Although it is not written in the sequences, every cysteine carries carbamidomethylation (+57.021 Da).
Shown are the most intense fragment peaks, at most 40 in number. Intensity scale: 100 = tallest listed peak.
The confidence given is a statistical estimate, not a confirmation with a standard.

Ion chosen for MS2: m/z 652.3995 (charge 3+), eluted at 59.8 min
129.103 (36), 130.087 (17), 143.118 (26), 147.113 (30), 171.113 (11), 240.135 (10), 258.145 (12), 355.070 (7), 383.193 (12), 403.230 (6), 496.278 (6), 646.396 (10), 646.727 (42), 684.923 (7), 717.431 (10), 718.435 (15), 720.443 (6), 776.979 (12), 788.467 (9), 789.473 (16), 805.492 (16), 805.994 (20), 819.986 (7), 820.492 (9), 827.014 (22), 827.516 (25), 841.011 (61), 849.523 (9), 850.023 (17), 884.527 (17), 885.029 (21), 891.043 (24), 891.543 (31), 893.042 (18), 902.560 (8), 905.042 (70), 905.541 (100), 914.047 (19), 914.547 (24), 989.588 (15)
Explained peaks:
y(1)-H2O 129.103
y(1)-NH3 130.087
a(2) 143.118
y(1) 147.113
b(2) 171.113
b(3)-H2O 240.135
b(3) 258.145
y(4) 403.230
parent-H2O+++ 646.396
parent-NH3+++ 646.727
b(13)++ 684.923
b(14)++ 720.443
b(15)++ 776.979
b(16)++ 805.492
b(16)++ iso1 805.994
b(17)++ 841.011
y(16)++ 849.523
y(16)++ iso1 850.023
y(17)-NH3++ 884.527
y(17)-NH3++ iso1 885.029
y(17)++ 893.042
b(18)++ 905.042
b(18)++ iso1 905.541
Peptide: AVSGLRSLTTLLRALGAQK (0.90)
Mods: none
Monoisotopic mass: 1954.1687 Da
Error: +4.1 ppm
Matched intensity: 69%
From protein: Erythropoietin (EPO, P01588)
Residues: 125-143
Taxon: Homo sapiens
Stretches of unproven order: A1-V2, G4-R13

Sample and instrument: This sample is of Homo sapiens origin. Digestion of the proteins employed trypsin. Acquired with HCD fragmentation.